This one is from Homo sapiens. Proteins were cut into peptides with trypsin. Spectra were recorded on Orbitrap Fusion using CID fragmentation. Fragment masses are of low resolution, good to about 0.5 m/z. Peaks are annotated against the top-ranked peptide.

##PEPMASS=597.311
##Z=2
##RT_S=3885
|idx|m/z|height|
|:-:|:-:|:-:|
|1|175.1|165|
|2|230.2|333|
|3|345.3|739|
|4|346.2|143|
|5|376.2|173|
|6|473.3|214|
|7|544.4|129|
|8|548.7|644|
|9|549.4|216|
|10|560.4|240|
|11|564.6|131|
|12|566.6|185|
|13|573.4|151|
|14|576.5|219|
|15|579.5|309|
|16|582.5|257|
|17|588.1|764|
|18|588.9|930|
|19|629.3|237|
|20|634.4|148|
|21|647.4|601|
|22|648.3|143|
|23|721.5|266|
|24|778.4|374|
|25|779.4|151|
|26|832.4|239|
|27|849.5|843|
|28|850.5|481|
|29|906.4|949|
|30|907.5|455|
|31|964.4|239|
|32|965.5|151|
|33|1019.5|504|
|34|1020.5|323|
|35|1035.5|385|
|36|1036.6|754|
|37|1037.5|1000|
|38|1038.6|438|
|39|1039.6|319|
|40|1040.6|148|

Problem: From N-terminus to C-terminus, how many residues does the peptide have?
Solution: Length: 8 residues.

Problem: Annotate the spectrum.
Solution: b6 = 906.4, y7 = 849.5, precursor-H2O^2+ = 588.1, b1 = 345.3, b4 = 647.4, b7 = 1019.5, y7 isotope = 850.5, b6 isotope = 907.5, b5 = 778.4, b7 isotope = 1020.5, y6 = 721.5, b3 = 560.4, y7-NH3 = 832.4, b4-H2O = 629.3, b2 = 473.3, y1 = 175.1, b5 isotope = 779.4, y5 = 634.4, b4 isotope = 648.3

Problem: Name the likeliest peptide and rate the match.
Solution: (tmt)-DQSSMQLR
Confidence in the match: 99%

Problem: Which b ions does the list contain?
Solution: b1, b2, b3, b4, b5, b6 and b7.

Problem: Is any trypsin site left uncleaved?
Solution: None.